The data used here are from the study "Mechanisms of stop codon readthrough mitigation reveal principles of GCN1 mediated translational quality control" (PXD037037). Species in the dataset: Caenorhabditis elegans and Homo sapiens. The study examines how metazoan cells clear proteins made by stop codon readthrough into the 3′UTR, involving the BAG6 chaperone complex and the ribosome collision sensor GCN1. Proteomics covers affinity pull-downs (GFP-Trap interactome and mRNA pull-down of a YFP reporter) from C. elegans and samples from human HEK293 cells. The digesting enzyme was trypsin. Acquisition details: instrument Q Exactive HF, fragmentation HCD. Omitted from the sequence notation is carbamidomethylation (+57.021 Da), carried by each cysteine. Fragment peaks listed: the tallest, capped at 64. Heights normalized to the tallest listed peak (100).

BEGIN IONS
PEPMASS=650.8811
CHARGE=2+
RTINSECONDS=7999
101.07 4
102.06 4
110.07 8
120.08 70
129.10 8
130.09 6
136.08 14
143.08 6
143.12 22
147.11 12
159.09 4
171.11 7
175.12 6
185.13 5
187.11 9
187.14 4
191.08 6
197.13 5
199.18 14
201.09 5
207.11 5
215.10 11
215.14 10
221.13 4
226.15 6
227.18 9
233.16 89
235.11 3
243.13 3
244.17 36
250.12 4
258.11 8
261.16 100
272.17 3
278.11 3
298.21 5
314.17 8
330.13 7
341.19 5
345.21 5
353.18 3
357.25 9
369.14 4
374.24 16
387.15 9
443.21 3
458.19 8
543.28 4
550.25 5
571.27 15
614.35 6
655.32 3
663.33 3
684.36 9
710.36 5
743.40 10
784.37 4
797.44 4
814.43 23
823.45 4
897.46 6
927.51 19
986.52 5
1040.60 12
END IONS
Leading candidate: IFILAEEQLPK
Confidence: 0.99
Calculated monoisotopic mass: 1299.7438 Da; Precursor mass error: +2.9 ppm; Share of listed intensity explained: 70%; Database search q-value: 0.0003; Protein match: Tyrosine--tRNA ligase (yars-1, G5ED95); Location: 202-212; Species: Caenorhabditis elegans; Neutral mass: 1299.748 Da; Order not fixed by the main ion series: I1-F2, E7-Q8
Peak annotations:
y1 147.11
y2 244.17
y3 357.25
y5 614.35
y6 743.40
y7 814.43
y8 927.51
y9 1040.60
b2 261.16
b3 374.24
y1-H2O 129.10
y1-NH3 130.09
y2-H2O 226.15
a2 233.16
internal-LA 185.13
internal-IL-CO 199.18
internal-AE 201.09
internal-IL 227.18
internal-EQ 258.11
internal-ILA 298.21
internal-LAE 314.17
internal-AEE 330.13
internal-EEQ-H2O 369.14
internal-EEQ 387.15
internal-LAEE 443.21
internal-AEEQ 458.19
immonium Q 101.07
immonium E 102.06
immonium F 120.08